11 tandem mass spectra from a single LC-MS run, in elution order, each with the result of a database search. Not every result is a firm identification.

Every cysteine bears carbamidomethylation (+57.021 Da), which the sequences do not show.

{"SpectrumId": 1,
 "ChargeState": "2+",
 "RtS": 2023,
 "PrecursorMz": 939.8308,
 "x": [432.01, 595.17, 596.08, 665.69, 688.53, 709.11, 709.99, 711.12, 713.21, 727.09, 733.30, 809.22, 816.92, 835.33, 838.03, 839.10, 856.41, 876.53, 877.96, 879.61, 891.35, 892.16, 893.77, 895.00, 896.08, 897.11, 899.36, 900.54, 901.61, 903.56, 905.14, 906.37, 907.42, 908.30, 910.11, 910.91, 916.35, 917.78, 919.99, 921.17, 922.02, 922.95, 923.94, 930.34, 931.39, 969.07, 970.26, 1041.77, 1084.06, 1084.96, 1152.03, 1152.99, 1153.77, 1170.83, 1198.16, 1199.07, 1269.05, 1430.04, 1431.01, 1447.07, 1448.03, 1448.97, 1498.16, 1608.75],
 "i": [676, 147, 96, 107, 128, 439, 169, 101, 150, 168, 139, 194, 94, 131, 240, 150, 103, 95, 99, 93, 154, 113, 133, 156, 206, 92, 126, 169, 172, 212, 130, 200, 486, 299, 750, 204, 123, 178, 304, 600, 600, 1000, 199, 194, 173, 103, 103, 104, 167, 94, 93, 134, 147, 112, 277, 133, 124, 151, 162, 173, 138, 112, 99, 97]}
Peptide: SCDSCANN[Deamidated]MENYCPR, highly likely; or SCDSCAN[Deamidated]NMENYCPR, less likely
Molecular formula: C70H107N23O30S4
Cleavages seen: 9 of 14
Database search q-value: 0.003
Fragment annotation, taking the likeliest candidate: y3 (432.01); y4 (595.17); y5 (709.11); y5 13C (709.99); y6 (838.03); y6 13C (839.10); y14^2+ (896.08); b8 (910.11); y7 (969.07); y8 (1084.06); y8 13C (1084.96); b10-H2O (1152.03); y9 (1198.16); y9 13C (1199.07); y10 (1269.05); b12 (1447.07); b12 13C (1448.03)

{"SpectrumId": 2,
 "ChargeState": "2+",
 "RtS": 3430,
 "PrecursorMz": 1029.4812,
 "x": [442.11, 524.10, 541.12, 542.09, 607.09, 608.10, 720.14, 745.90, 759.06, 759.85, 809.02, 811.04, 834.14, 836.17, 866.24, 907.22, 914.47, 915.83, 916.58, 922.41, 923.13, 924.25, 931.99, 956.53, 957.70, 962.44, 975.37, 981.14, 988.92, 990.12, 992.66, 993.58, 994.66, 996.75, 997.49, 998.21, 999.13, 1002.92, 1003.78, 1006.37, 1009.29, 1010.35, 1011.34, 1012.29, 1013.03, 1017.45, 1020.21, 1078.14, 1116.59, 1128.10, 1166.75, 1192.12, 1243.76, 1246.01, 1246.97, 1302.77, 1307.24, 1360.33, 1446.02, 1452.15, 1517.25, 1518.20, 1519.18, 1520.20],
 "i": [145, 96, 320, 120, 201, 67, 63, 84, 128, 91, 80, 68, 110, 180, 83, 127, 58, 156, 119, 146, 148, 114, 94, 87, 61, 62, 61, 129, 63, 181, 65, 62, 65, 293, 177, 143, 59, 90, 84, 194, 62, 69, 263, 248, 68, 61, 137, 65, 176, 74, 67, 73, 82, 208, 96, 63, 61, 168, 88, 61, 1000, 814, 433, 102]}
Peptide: VDLNVPLDDN[Deamidated]QNITDDTR, highly likely
Molecular formula: C84H136N24O36
Cleavages seen: 9 of 17
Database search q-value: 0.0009
Fragment annotation: b4 (442.11); b5-NH3 (524.10); b5 (541.12); b5 13C (542.09); y5 (607.09); y5 13C (608.10); y6 (720.14); y14^2+ (809.02); y7 (834.14); b8 (866.24); y16^2+ (922.41); y8 (962.44); parent-H2O^2+ (1020.21); y11 (1307.24)

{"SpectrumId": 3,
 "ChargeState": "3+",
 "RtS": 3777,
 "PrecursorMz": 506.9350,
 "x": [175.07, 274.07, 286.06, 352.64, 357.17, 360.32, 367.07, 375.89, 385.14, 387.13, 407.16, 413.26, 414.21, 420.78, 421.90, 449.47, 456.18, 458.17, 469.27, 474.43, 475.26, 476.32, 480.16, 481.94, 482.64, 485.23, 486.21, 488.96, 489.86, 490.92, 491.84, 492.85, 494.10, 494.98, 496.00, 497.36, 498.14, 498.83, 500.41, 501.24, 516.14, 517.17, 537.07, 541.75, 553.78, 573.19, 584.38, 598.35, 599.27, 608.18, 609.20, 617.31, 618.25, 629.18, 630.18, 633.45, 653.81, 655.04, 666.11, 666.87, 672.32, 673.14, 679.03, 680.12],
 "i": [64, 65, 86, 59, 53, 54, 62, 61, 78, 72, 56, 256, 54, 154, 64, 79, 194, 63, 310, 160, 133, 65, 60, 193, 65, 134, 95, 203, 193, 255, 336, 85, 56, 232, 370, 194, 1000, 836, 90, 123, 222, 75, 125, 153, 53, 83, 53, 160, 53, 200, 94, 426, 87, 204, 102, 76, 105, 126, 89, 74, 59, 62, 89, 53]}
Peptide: N[Deamidated]GIPLTTAAAANFTR, more likely than not
Fragment annotation: y1 (175.07); b3 (286.06); b8^2+ (385.14); b9^2+ (420.78); b10^2+ (456.18); b11^2+ (491.84); b5 (496.00); y4 (537.07); y5 (608.18); y5 13C (609.20); y12^2+ (617.31); y6 (679.03)

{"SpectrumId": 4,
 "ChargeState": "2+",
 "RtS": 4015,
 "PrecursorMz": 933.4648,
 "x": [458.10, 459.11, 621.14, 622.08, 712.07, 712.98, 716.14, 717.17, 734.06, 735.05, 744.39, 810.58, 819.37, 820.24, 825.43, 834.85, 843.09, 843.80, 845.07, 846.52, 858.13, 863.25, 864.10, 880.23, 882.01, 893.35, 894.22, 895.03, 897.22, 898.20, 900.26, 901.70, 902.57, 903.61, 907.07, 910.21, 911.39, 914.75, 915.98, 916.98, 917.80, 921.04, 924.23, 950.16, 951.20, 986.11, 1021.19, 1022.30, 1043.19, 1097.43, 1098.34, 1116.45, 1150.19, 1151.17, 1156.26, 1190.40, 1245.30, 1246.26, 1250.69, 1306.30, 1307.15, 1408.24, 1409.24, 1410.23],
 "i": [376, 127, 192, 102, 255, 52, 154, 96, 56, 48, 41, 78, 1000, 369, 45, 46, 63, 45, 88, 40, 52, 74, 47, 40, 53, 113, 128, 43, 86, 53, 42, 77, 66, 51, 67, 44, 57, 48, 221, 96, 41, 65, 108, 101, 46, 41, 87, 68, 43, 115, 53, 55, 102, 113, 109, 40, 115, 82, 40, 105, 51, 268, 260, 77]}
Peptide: IDPSFGVEASELYPDVK, almost certain
Molecular formula: C85H128N18O29
Cleavages seen: 9 of 16
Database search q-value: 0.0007
Fragment annotation: y4 (458.10); y4 13C (459.11); y5 (621.14); y5 13C (622.08); b7 (716.14); y6 (734.06); y15^2+ (819.37); b8 (845.07); y7 (863.25); y7 13C (864.10); b9 (915.98); b9 13C (916.98); parent-H2O^2+ (924.23); y8 (950.16); y8 13C (951.20); y9 (1021.19); y9 13C (1022.30); y10 (1150.19); b12 (1245.30); b12 13C (1246.26); y12 (1306.30); y12 13C (1307.15); b13 (1408.24); b13 13C (1409.24)

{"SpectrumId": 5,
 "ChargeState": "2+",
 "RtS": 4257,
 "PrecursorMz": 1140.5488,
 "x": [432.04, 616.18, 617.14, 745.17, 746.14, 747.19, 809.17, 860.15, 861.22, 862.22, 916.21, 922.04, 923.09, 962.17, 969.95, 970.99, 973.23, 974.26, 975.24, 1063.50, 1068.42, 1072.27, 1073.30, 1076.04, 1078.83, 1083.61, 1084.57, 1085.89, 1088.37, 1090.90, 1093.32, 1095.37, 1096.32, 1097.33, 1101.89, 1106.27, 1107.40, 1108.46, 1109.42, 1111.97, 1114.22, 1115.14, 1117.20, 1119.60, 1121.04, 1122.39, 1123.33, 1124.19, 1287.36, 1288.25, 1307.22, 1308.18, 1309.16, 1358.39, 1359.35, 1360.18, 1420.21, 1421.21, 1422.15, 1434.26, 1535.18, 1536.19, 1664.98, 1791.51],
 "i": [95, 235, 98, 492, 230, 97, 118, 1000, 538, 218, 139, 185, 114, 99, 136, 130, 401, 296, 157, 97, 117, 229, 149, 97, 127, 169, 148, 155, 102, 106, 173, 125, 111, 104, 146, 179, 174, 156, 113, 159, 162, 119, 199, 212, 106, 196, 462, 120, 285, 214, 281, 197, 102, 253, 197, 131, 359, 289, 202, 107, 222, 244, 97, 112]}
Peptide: LPMFGCTDASQVLN[Deamidated]ELQEVK, more likely than not; or LPMFGCTDASQVLNELQ[Deamidated]EVK, less likely
Fragment annotation, taking the likeliest candidate: y5 (616.18); y5 13C (617.14); y6 (745.17); y6 13C (746.14); y7 (860.15); y7 13C (861.22); b8 (922.04); b8 13C (923.09); y17^2+ (969.95); y8 (973.23); y8 13C (974.26); y9 (1072.27); y9 13C (1073.30); y11 (1287.36); y11 13C (1288.25); b12 (1307.22); b12 13C (1308.18); y12 (1358.39); y12 13C (1359.35); b13 (1420.21); b13 13C (1421.21); y16 (1791.51)

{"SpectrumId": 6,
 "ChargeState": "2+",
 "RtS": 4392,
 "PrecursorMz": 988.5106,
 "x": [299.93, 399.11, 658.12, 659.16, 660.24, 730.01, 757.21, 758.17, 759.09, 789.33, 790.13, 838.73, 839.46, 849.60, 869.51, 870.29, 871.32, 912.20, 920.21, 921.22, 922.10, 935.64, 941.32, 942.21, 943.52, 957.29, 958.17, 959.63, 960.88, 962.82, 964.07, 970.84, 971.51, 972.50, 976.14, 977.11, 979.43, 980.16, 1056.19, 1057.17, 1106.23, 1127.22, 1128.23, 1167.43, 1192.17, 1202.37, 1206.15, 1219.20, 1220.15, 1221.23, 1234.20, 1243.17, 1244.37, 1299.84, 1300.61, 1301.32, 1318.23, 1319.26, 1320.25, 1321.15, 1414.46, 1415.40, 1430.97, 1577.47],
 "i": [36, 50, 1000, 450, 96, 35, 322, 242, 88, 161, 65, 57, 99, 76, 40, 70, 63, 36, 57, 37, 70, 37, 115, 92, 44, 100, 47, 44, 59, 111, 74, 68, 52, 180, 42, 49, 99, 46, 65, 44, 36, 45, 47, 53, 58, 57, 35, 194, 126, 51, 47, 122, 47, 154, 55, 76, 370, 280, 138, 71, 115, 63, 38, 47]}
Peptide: IWVYN[Deamidated]GDADAIVPLTATR, almost certain
Molecular formula: C90H138N22O28
Cleavages seen: 8 of 17
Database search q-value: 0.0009
Fragment annotation: b2 (299.93); b3 (399.11); y6 (658.12); y6 13C (659.16); y7 (757.21); y15^2+ (789.33); y16^2+ (838.73); y8 (870.29); b8 (920.21); b8 13C (921.22); y9 (941.32); parent-H2O^2+ (979.43); b10 (1106.23); b11-NH3 (1202.37); b11 (1219.20); b11 13C (1220.15); b12-NH3 (1301.32); b12 (1318.23); b12 13C (1319.26); y14 (1414.46); y15 (1577.47)

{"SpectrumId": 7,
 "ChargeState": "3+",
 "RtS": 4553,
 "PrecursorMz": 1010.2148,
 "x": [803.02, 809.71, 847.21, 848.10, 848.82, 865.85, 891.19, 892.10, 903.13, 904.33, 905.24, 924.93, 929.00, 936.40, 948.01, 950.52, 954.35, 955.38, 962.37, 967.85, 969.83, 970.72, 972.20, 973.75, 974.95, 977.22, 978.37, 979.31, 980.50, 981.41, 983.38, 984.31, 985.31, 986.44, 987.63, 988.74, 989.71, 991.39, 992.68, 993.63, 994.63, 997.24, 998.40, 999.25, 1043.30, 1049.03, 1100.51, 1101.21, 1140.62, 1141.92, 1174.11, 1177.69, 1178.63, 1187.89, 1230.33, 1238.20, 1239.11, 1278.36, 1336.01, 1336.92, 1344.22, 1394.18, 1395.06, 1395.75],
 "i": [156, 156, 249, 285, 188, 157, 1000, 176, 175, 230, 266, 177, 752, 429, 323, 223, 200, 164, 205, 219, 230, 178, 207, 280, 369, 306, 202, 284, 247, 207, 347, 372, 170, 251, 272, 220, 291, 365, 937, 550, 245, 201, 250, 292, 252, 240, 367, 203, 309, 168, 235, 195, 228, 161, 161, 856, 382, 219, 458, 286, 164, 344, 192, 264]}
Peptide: QIVLVGSMGGTNPNHPLNALGNGNILIWK selected as M+1, less likely
Fragment annotation: y17^2+ (936.40); y21^2+ (1100.51); b24^2+ (1178.63); y24^2+ (1238.20); y26^2+ (1344.22); y27^2+ (1394.18)

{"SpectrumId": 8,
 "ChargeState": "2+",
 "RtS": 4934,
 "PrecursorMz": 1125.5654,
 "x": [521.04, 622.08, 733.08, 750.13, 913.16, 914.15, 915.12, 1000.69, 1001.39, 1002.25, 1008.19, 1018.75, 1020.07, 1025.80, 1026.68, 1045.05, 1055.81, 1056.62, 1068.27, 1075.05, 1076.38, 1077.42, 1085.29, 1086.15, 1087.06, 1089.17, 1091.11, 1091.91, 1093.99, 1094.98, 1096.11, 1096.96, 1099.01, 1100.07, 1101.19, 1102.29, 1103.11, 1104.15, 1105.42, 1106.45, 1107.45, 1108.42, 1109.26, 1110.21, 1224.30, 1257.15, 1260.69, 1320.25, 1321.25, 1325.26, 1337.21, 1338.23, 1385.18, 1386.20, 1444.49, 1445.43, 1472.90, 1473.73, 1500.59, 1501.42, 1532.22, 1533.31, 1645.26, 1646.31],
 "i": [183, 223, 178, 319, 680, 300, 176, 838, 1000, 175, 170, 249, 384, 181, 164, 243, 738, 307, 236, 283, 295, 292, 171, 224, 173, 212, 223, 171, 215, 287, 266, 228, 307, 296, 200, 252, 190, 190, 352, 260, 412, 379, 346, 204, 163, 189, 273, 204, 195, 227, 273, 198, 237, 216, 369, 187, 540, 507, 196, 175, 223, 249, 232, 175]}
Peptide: YISGAILFEETLYQTTTDGK, about even
Fragment annotation: y5 (521.04); y6 (622.08); y7-NH3 (733.08); y7 (750.13); y8 (913.16); y8 13C (914.15); b10-H2O (1105.42); b10-H2O 13C (1106.45); b11 (1224.30); b13 (1500.59); b13 13C (1501.42)

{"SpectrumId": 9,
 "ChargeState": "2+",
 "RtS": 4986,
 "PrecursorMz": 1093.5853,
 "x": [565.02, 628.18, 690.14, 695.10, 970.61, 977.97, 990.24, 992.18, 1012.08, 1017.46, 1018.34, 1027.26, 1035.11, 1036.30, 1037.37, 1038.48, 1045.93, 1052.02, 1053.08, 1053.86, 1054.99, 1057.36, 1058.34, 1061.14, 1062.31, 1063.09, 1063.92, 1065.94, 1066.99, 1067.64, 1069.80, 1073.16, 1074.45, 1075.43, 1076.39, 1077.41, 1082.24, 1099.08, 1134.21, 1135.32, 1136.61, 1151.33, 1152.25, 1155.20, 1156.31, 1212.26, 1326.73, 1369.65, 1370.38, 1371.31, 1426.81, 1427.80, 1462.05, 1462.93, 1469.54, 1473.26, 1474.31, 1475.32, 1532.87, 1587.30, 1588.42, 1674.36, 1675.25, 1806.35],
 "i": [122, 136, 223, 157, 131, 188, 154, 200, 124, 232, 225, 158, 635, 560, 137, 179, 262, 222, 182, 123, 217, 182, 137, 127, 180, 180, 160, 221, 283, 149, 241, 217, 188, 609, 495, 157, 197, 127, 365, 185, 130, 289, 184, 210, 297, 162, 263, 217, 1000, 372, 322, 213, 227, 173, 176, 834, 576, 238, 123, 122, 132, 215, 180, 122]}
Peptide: GLDLLSNPELVETDPVISFK, less likely
Fragment annotation: y6 (690.14); b7-H2O (695.10); y9 (1035.11); y10 (1134.21); y10 13C (1135.32); b11 (1151.33); b11 13C (1152.25)

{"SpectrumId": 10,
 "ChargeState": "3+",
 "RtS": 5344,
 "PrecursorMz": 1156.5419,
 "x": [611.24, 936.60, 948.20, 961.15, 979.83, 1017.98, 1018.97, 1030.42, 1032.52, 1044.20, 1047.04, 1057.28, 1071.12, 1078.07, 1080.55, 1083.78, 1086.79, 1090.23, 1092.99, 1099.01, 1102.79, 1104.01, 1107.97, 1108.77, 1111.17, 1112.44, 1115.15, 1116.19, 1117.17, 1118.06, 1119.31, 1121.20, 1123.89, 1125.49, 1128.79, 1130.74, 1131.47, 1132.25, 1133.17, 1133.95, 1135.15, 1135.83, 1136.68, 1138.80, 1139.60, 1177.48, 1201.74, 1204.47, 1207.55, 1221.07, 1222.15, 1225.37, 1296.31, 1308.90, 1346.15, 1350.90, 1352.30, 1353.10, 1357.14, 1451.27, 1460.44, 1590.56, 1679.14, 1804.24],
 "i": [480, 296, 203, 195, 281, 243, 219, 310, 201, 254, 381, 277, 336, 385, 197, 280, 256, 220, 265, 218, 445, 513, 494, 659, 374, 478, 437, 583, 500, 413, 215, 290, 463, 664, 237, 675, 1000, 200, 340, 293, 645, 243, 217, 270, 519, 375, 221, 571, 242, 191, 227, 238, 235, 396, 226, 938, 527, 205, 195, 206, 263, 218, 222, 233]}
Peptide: YTIAMM[Oxidation]GYAPEEETTVLELTYNYGVAEYTK selected as M+1, less likely; or YTIAM[Oxidation]MGYAPEEETTVLELTYNYGVAEYTK selected as M+1, less likely
Fragment annotation, taking the likeliest candidate: y5 (611.24); b19-H2O^2+ (1071.12); y19^2+ (1112.44); b20^2+ (1130.74); y10 (1207.55); y21^2+ (1225.37); b23^2+ (1350.90)

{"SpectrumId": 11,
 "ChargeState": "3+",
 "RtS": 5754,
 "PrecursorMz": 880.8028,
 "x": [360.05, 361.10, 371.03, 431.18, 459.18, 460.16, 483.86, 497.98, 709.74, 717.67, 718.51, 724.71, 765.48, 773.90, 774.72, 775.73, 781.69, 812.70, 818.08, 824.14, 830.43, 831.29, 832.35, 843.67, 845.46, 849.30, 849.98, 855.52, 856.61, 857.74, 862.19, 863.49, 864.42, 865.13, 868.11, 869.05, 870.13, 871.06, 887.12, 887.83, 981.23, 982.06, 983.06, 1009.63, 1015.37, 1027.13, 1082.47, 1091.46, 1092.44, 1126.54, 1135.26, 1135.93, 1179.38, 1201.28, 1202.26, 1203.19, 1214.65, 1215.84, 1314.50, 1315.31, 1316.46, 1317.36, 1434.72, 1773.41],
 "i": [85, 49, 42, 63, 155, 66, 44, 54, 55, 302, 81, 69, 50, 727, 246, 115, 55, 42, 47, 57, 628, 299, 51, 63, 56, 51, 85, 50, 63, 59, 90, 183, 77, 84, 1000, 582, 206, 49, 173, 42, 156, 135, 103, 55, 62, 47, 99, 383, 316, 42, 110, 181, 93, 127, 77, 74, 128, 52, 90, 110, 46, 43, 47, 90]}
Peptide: VIFVPDYNVSVAELLIPASELSQH, highly likely
Molecular formula: C122H190N28O37
Cleavages seen: 10 of 23
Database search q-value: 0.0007
Fragment annotation: b3 (360.05); y3 (371.03); a4 (431.18); b4 (459.18); b4 13C (460.16); y4 (483.86); b13^2+ (717.67); b14^2+ (773.90); b15^2+ (830.43); y8 (868.11); y8 13C (869.05); b16^2+ (887.12); y9 (981.23); y20-H2O^2+ (1082.47); y20^2+ (1091.46); b21-H2O^2+ (1126.54); b21^2+ (1135.93); b22^2+ (1179.38); y22^2+ (1214.65)

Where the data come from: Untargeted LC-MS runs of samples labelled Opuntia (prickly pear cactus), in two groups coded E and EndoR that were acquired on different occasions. Proteins were digested with trypsin. For these spectra the fragmentation method was CID. Fragment masses are of low resolution, good to about 0.5 m/z.